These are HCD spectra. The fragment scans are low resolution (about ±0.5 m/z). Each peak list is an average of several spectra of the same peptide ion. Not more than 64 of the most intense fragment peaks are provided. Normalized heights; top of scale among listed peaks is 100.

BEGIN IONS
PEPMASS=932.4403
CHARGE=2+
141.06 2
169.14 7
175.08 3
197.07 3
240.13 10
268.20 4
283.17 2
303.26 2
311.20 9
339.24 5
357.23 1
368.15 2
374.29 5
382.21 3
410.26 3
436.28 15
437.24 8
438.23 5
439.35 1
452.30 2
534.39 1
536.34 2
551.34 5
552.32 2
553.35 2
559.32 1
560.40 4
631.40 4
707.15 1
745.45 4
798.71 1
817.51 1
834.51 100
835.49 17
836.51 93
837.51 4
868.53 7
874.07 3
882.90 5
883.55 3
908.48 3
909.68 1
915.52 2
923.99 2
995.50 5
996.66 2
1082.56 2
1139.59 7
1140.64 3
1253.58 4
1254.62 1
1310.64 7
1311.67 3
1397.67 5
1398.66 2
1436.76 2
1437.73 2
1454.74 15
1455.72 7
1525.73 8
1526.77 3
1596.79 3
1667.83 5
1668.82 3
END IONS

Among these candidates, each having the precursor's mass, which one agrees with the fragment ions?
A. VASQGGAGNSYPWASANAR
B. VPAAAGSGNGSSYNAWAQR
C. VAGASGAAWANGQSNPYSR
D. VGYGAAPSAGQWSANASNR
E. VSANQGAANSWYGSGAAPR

B: VPAAAGSGNGSSYNAWAQR.

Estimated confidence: 99%
Fragment matches:
ion	m/z
a2+	169.14
y1+	175.08
b2+	197.07
a3+	240.13
b3+	268.20
y2+	303.26
a4+	311.20
b4+	339.24
y3+	374.29
a5+	382.21
b5+	410.26
b7-H2O+	536.34
y4+	560.40
y5+	631.40
y6+	745.45
y17++	834.51
y18-H2O++	874.07
y18++	882.90
y7+	908.48
y8+	995.50
y8+ isotope	996.66
y9+	1082.56
y10+	1139.59
y10+ isotope	1140.64
y11+	1253.58
y11+ isotope	1254.62
y12+	1310.64
y12+ isotope	1311.67
y13+	1397.67
y13+ isotope	1398.66
y14+	1454.74
y14+ isotope	1455.72
y15+	1525.73
y15+ isotope	1526.77
y16+	1596.79
y17+	1667.83
y17+ isotope	1668.82